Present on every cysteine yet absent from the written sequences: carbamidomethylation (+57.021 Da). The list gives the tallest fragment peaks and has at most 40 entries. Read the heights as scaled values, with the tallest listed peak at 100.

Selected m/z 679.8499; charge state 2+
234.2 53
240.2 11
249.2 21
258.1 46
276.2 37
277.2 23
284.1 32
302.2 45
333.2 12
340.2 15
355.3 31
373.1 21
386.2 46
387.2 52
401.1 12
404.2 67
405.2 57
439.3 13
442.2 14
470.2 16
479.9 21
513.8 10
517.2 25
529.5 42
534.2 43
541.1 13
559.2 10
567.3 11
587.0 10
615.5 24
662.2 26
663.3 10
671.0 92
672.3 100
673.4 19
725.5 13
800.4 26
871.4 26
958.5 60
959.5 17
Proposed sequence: EGDVSAKPNQVSK 99%
Mods: none | Elemental formula: C56H95N17O22 | Theoretical neutral mass: 1357.6838 Da | Bonds covered: 9 of 12 | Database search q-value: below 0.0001 | Taxon: Bacillus subtilis | Stretches of unproven order: P8-Q10, S12-K13
Peak identities: 672.3 = y(6); 671.0 = parent-18(2+); 958.5 = y(9); 234.2 = y(2); 302.2 = b(3); 529.5 = y(10)(2+); 284.1 = b(3)-18; 871.4 = y(8); 800.4 = y(7); 615.5 = y(12)(2+); 479.9 = y(9)(2+); 373.1 = a(4); 673.4 = y(6) iso1; 959.5 = y(9) iso1; 470.2 = b(5)-18; 333.2 = y(3); 401.1 = b(4); 513.8 = b(10)(2+); 587.0 = y(11)(2+); 559.2 = b(6)

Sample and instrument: Sample source (organism): Bacillus subtilis subsp. subtilis NCIB 3610 = ATCC 6051 = DSM 10. Recorded for this sample: strain: NCIB 3610; material: pellicle biofilm cells; time: 28 h. The protease here was trypsin. Acquired with HCD fragmentation. Fragments were measured at unit resolution, so match them within 0.5 m/z.